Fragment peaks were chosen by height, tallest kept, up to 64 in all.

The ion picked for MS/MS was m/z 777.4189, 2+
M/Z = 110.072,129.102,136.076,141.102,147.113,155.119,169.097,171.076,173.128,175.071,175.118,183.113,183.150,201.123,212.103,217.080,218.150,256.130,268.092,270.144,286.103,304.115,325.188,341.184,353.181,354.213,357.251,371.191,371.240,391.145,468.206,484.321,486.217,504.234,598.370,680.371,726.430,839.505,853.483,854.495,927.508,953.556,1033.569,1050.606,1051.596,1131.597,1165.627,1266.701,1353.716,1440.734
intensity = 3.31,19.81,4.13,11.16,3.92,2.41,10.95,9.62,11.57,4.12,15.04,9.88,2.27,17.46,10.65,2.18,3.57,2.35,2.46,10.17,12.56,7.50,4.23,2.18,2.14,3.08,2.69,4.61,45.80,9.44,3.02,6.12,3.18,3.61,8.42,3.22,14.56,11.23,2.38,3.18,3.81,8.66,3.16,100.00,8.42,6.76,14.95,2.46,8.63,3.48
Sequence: LSSTDPNLQNIPVR (0.99)
Modifications: none
Monoisotopic mass: 1552.8209 Da
Error: +1.5 ppm
Intensity explained: 77%
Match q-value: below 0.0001
Order not fixed by the main ion series: P12-V13
Identified fragments:
  1050.61 y9+
  371.24 y3+
  201.12 b2+
  175.12 y1+
  1165.63 y10+
  726.43 y6+
  286.10 internal STD-H2O
  173.13 a2+
  839.51 y7+
  212.10 internal PN
  270.14 b3-H2O+
  183.11 b2-H2O+
  391.15 internal SSTD
  953.56 y8+
  1353.72 y12+
  598.37 y5+
  304.12 internal STD
  484.32 y4+
  371.19 b4-H2O+
  325.19 internal PNL
  175.07 internal SS
  504.23 b5+
  1440.73 y13+
  680.37 internal PNLQNI
  486.22 b5-H2O+
  1033.57 y9-NH3+
  354.21 y3-NH3+
  1266.70 y11+
  217.08 internal TD

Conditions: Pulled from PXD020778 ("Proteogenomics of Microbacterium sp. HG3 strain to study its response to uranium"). The sample material stems from Microbacterium sp. Sample conditions: strain: HG3. Digested with trypsin. Mass spectrometer: Q Exactive HF.